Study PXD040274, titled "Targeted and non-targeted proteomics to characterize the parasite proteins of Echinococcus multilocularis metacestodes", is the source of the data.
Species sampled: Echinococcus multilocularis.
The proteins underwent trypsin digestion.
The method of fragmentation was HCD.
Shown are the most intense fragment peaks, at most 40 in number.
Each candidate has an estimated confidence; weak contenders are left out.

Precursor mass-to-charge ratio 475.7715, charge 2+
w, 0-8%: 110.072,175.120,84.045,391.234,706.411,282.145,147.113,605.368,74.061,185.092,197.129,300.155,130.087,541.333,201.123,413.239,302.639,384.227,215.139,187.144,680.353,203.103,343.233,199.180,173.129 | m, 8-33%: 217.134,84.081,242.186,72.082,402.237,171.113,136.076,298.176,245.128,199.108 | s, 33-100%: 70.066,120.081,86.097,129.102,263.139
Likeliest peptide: FPTTLKPF
ID confidence: very strong
Next best: none in contention
Chemical formula: C48H71N9O11
Calculated monoisotopic mass: 949.5273 Da
Precursor mass error: +1.2 ppm
Share of listed intensity explained: 74%
Bond coverage: 5 of 7
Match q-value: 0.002
Measured neutral mass: 949.528 Da
Residues whose order the peaks leave open: T4-L5, P7-F8
Fragment assignments:
Imm-P 70.066
Imm-T 74.061
Imm-K-NH3 84.081
Imm-L/I 86.097
Imm-F 120.081
PT-CO internal 171.113
TT-H2O internal 185.092
TL-CO internal 187.144
TL-H2O internal 197.129
PT internal 199.108
TT internal 203.103
TL internal 215.139
a2 217.134
LK internal 242.186
b2 245.128
y2 263.139
PTT-H2O internal 282.145
PTT internal 300.155
TLK internal 343.233
b7-H2O^2 384.227
y3 391.234
y7^2 402.237
PTTL internal 413.239
PTTLK internal 541.333
y5 605.368
y6 706.411